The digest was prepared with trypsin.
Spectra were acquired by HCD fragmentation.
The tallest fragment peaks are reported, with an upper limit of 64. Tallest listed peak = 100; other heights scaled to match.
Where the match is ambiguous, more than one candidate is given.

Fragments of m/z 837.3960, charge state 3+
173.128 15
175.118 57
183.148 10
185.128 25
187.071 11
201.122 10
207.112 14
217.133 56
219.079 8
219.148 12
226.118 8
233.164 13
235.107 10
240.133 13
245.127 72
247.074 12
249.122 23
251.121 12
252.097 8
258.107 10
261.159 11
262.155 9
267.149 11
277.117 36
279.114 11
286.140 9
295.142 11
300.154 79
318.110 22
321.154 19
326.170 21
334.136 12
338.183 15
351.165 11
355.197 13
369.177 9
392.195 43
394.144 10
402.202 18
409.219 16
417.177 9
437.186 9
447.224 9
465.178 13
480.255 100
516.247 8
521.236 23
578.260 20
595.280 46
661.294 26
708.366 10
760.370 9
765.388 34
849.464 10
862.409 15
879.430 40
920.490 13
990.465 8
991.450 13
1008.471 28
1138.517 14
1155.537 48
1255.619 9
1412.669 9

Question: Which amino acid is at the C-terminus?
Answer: R = arginine.

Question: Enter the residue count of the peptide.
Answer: A total of 22 residues.

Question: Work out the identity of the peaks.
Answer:
175.118 → y1+ +R
338.183 → y2+ +Y
409.219 → y3+ +A
480.255 → y4+ +A
595.280 → y5+ +D
708.366 → y6+ +I
765.388 → y7+ +G
879.430 → y8+ +N
1008.471 → y9+ +E
1412.669 → y13+
185.128 → b2+ +IA
300.154 → b3+ +D
578.260 → b5+ +MF
321.154 → y2-NH3+
392.195 → y3-NH3+
862.409 → y8-NH3+
990.465 → y9-H2O+
991.450 → y9-NH3+
1138.517 → y10-NH3+
173.128 → int(TV-CO)
187.071 → int(AD)
201.122 → int(TV)
207.112 → int(AY-CO)
217.133 → int(FP-CO)
219.079 → int(DM-CO)
235.107 → int(AY)
245.127 → int(FP)
247.074 → int(DM)
249.122 → int(FE-CO)
251.121 → int(MF-CO)
258.107 → int(DAA)
267.149 → int(FF-CO)
277.117 → int(FE)
279.114 → int(MF)
286.140 → int(GID)
295.142 → int(FF)
318.110 → int(ADM)
334.136 → int(FEG)
394.144 → int(DMF)
465.178 → int(ADMF)
521.236 → int(PFFE)

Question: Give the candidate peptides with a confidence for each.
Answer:
* IADMFPFFEGTVFENGIDAAYR (confidence 0.99)

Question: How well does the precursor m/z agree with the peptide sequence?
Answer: Referenced to the computed m/z of 837.3947, the error is +1.5 ppm.

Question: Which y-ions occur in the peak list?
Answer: y1, y2, y3, y4, y5, y6, y7, y8, y9 and y13.